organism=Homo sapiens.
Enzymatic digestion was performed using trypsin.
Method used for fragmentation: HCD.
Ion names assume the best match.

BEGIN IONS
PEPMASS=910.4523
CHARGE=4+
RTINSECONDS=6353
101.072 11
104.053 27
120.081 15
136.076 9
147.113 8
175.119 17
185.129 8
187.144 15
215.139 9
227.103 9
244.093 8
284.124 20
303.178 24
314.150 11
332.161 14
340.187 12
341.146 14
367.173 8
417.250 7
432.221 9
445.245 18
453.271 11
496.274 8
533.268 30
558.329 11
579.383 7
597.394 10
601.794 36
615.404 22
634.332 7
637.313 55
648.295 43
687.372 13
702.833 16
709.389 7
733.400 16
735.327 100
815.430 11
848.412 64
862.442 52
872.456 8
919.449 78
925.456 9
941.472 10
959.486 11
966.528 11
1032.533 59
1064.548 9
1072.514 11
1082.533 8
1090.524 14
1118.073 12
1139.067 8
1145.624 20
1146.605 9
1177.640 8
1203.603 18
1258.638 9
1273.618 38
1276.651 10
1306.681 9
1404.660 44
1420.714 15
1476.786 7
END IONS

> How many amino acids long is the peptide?
The peptide has 35 residues.

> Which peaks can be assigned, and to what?
imm. Q 101.072; imm. M 104.053; imm. F 120.081; y1 175.119; int(LA) 185.129; int(EP) 227.103; int(ADG) 244.093; int(PAD) 284.124; y2 303.178; int(PSF-H2O) 314.150; int(PSF) 332.161; int(PADG) 341.146; b4 367.173; y3 432.221; int(PSFL) 445.245; int(PGLVE) 496.274; y4 533.268; int(PSFLL) 558.329; b13^2+ 601.794; b7 634.332; b14^2+ 637.313; y5 648.295; int(PSFLLE) 687.372; b15^2+ 702.833; b8 733.400; y6 735.327; y7 848.412; b9 862.442; y8 919.449; b10 959.486; y9 1032.533; y20^2+ 1118.073; y10 1145.624; y11-H2O 1258.638; b14 1273.618; y11 1276.651; b15 1404.660; y13 1420.714

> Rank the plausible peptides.
  SAAHPGLVEPADGAMPSFLLEQGSMILALSDTEQR | 99%

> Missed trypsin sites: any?
None were missed.

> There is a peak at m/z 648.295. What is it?
m/z 648.295, ion y5, the last 5 residues (DTEQR), charge 1+.

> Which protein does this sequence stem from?
Mitochondrial potassium channel (CCDC51, Q96ER9), residues 343 to 377.

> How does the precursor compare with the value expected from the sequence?
The expected m/z is 910.4512, making the error +1.2 ppm.